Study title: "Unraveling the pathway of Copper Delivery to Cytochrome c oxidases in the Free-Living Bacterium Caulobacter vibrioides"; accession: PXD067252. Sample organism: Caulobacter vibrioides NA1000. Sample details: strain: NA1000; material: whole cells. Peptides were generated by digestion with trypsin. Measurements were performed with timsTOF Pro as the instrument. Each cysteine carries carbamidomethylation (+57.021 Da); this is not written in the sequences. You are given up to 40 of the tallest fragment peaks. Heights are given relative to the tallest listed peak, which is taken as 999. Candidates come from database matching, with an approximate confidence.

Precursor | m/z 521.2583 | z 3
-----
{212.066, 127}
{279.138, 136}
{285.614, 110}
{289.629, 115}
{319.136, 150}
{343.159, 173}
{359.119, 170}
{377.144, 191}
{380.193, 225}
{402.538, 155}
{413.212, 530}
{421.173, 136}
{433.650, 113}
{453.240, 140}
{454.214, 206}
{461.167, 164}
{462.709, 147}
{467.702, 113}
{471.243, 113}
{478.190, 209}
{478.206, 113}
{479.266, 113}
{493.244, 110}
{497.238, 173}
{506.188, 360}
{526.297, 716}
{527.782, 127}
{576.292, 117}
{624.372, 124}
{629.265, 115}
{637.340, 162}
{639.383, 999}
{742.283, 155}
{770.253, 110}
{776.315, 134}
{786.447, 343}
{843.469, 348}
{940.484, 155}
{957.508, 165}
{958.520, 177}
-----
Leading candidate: FDNEVNGFLLHEK (confidence 0.99)
PTMs: none; Share of listed intensity explained: 63%; Bond coverage: 8 of 12; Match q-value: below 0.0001; Protein match: FtsZ-localized protein A (fzlA, A0A0H3CDY2); Position in protein: 108-120; Protein's organism: Caulobacter vibrioides; Measured neutral mass: 1560.753 Da; Residues the ladder does not order: F1-N3, H11-K13
Ions assigned: y5 (639.383), y4 (526.297), y3 (413.212), b4 (506.188), y7 (843.469), y6 (786.447), internal LHE (380.193), a4 (478.190), b3 (377.144), y8 iso1 (958.520), internal NEV (343.159), internal DNE (359.119), y8 (957.508), y8-NH3 (940.484), internal NGF (319.136), b7 (776.315), y8(2+) (479.266)